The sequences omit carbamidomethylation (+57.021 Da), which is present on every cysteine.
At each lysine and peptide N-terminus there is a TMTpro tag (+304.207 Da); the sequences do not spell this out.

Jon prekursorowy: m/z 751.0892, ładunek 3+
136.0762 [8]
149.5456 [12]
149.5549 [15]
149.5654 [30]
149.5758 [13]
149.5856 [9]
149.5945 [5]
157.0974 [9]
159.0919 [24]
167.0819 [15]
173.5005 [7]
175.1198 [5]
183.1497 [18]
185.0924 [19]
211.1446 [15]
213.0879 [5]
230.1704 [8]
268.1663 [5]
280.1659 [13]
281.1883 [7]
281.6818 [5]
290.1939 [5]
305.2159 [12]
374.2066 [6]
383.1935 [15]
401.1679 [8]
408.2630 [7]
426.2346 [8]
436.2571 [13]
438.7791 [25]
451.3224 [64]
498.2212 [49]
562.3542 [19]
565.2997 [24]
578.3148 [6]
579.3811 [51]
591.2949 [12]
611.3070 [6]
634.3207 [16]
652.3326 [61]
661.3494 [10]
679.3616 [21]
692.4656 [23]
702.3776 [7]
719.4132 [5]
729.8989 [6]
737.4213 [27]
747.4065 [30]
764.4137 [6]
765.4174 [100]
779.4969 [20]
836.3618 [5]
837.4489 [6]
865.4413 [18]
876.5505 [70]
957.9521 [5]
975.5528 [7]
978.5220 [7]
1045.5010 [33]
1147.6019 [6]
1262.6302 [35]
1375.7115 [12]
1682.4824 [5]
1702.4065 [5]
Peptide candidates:
1. MESLPLGDDLPSLQK (99%)
Molecular formula: C87[13C]14H169N19[15N]4O31S
Explained intensity: 71%
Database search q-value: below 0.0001
Protein match: Utrophin (Utrn, E9Q6R7)
Position in protein: 444-458
Observed mass: 2250.246 Da
Assigned peaks: 157.0974 internal PS-CO; 167.0819 internal PS-H2O; 183.1497 internal LP-CO; 185.0924 internal PS; 211.1446 internal LP; 268.1663 internal PLG; 281.6818 y2-NH3(2+); 290.1939 y2(2+); 305.2159 cleaved tag; 383.1935 internal PLGD; 401.1679 internal LGDD; 408.2630 a1; 426.2346 internal PSLQ; 436.2571 b1; 438.7791 y5(2+); 451.3224 y1; 498.2212 internal PLGDD; 562.3542 y2-NH3; 565.2997 b2; 579.3811 y2; 611.3070 internal PLGDDL; 634.3207 b3-H2O; 652.3326 b3; 692.4656 y3; 737.4213 a4; 747.4065 b4-H2O; 765.4174 b4; 779.4969 y4; 876.5505 y5; 975.5528 b6; 1147.6019 b8; 1262.6302 b9; 1375.7115 b10

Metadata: This sample is of Mus musculus origin. The protein sample was treated with trypsin for digestion. The peptide ions were fragmented by HCD; the mass spectrometer was Orbitrap Fusion.